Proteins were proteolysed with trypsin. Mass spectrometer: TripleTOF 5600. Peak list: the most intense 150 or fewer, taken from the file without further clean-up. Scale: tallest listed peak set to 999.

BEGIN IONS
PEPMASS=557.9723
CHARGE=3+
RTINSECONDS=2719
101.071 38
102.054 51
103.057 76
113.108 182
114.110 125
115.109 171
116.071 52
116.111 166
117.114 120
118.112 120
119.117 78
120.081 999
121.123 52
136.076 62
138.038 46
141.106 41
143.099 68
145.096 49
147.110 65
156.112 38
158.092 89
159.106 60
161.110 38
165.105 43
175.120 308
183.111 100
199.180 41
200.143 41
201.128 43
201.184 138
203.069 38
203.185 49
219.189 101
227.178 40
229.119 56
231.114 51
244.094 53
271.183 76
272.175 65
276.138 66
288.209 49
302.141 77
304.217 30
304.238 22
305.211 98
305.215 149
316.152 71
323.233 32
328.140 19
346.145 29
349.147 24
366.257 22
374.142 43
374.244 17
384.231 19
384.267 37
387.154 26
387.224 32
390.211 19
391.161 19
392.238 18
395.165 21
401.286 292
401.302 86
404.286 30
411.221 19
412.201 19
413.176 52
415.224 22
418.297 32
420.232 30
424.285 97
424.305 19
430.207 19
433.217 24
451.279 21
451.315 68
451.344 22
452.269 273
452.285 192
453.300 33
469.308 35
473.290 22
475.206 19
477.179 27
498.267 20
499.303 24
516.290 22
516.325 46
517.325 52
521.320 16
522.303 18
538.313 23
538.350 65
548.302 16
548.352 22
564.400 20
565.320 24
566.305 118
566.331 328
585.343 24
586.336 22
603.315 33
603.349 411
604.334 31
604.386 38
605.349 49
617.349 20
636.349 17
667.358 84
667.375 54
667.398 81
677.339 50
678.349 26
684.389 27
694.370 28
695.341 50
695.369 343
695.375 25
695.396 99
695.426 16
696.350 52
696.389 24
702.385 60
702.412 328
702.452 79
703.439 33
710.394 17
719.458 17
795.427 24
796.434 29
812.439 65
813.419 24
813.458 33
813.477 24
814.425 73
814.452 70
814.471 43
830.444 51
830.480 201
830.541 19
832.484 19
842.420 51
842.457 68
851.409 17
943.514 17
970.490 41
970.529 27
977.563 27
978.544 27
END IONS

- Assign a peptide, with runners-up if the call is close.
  {"[+304.2054]-FNEFQVSDLLR": 0.99}

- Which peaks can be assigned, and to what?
  Imm-Q 101.071; Imm-E 102.054; reporter ion 113.108; reporter ion 114.110; reporter ion 115.109; reporter ion 116.111; reporter ion 117.114; reporter ion 118.112; reporter ion 119.117; reporter ion 121.123; y1-NH3 158.092; y1 175.120; y2 288.209; whole tag 305.215; int(SDL) 316.152; y3-NH3 384.267; int(NEF) 391.161; y3 401.286; a1 424.285; b1 452.285; y4 516.325; b2 566.331; y5-H2O 585.343; y5 603.349; a3 667.375; b3 695.369; y6 702.412; y7-NH3 813.458; y7 830.480; b4 842.420; b5 970.490; y8 977.563

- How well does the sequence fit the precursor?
  Compared with the calculated m/z (557.9718), the error amounts to +1.0 ppm.

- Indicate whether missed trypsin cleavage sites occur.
  Zero missed sites.

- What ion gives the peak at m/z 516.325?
  m/z 516.325 is assigned as y4, that is, the last 4 residues (DLLR), charge 1+.

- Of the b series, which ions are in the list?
  b1, b2, b3, b4 and b5.